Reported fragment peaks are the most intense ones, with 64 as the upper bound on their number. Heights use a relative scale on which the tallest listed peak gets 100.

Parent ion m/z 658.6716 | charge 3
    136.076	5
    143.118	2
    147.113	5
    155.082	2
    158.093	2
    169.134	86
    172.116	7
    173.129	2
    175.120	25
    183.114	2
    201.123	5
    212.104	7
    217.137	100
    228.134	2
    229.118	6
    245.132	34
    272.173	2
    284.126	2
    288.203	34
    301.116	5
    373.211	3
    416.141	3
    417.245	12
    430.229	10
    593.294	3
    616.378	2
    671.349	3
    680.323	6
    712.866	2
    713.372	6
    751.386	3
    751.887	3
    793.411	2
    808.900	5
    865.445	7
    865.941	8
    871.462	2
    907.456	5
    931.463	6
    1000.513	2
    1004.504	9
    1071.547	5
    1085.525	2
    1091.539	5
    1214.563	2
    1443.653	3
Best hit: IMLDGQDIAEVTRDELR, strong
Chemical formula: C82H140N24O30S
Calculated monoisotopic mass: 1972.9888 Da
Explained intensity: 59%
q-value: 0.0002
Residues the ladder does not order: I1-M2, G5-D14
Peak identities: 158.093 = y1-NH3, 173.129 = int VT-CO, 175.120 = y1, 183.114 = int VT-H2O, 201.123 = int VT, 217.137 = a2, 229.118 = int LD, 245.132 = b2, 288.203 = y2, 301.116 = int DGQ, 416.141 = int DGQD, 417.245 = y3, 671.349 = y5-NH3, 712.866 = b13-H2O^2, 751.386 = y13^2, 751.887 = y13^2 M+1, 808.900 = y14^2, 865.445 = y15^2, 865.941 = y15^2 M+1, 871.462 = y7-NH3, 1000.513 = y8-NH3, 1071.547 = y9-NH3

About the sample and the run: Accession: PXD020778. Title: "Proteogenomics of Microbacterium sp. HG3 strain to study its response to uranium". The sample is from Microbacterium sp. Experimental condition: strain: HG3. The proteins were cleaved with trypsin. Data acquired on Q Exactive HF.